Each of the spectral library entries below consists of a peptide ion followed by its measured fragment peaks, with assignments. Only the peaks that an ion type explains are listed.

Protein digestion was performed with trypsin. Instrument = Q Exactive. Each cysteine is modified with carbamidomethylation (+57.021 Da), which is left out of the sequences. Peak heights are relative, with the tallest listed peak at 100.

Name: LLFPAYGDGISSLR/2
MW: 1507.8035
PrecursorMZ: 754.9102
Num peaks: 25
120.081 70 F immonium
136.076 19 Y immonium
141.102 30 int PA-CO
158.093 3 y1-NH3
169.097 47 int PA
173.129 2 int IS-CO
175.119 18 y1
199.180 79 a2
201.123 2 int IS
217.134 12 int FP-CO
227.175 100 b2
245.128 11 int FP
316.165 9 int FPA
332.160 10 int PAY
375.235 2 y3
462.268 10 y4
504.208 5 int PAYGD
568.292 3 y11^2+
632.372 34 y6
747.400 9 y7
804.421 36 y8
967.484 42 y9
1038.521 29 y10
1135.574 74 y11
1282.644 12 y12
Estimated probability: 99%